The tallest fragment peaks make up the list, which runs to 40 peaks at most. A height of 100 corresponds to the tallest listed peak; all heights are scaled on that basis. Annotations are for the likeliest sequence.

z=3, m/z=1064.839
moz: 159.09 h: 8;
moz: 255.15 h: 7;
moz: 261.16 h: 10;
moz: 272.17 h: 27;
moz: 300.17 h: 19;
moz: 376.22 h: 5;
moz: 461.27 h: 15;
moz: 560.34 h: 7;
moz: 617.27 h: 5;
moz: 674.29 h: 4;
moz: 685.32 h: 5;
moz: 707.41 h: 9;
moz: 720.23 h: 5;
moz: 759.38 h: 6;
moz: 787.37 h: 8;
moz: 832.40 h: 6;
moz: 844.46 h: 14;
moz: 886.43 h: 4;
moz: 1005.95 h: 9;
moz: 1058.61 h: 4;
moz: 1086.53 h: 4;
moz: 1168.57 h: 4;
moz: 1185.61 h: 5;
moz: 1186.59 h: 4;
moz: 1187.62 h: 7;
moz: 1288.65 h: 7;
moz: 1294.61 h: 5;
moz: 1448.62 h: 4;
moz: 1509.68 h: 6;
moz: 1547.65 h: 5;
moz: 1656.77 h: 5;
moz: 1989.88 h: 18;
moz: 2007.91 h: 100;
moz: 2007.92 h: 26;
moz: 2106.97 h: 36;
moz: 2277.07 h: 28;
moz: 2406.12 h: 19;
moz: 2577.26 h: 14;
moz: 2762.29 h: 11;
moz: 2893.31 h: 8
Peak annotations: none
Peptide candidates: no reliable match
Observed mass: 3191.495 Da

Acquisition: The sample was sourced from Homo sapiens. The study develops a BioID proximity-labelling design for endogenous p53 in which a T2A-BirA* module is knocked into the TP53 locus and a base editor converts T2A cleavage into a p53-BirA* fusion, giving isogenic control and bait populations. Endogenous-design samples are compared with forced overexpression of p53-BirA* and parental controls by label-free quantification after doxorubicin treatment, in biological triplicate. Sample details: strain: HCT116; material: cells; treatment: doxorubicin and biotin; dose: doxorubicin 1 µM; biotin 50 µM; time: 24 h; medium: McCoy's 5A with dialyzed FBS; extract: streptavidin enrichment of biotinylated proteins. Digestion enzyme: trypsin. The mass spectrometer used for acquisition was Q Exactive. Fragments with a clear isotope pattern were recalculated as singly charged ions.